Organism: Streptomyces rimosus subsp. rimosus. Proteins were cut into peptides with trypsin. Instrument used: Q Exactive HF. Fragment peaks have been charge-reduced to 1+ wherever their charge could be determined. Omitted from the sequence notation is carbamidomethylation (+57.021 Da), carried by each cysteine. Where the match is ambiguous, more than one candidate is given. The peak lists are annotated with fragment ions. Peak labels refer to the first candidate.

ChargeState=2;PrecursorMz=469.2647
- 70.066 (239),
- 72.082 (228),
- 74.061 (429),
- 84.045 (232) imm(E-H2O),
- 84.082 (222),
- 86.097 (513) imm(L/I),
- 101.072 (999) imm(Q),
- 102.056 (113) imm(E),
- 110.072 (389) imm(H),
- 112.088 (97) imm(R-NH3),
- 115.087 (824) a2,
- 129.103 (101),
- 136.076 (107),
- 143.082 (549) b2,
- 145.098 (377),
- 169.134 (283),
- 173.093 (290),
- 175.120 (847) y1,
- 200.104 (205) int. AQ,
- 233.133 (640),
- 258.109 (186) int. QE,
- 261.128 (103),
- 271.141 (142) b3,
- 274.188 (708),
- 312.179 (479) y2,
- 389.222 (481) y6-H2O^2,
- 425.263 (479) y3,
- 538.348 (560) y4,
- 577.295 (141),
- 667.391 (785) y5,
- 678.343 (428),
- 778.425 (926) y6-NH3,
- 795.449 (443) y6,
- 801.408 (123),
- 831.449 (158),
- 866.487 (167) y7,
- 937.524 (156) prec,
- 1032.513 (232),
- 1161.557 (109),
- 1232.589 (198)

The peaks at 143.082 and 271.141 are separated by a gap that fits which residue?
Difference 128.059, in line with glutamine (Q) (residue mass 128.059).

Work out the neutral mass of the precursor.
The value is 936.515 Da, the product of (m/z − 1.00728) and 2.

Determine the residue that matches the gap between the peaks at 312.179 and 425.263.
A difference of 113.084 is observed; it matches leucine or isoleucine (L/I), residue mass 113.084.

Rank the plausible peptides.
AAQELLHR, 99%

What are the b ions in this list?
b2 and b3.

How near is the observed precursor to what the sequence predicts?
The calculated m/z comes out at 469.2643, for an error of +0.8 ppm.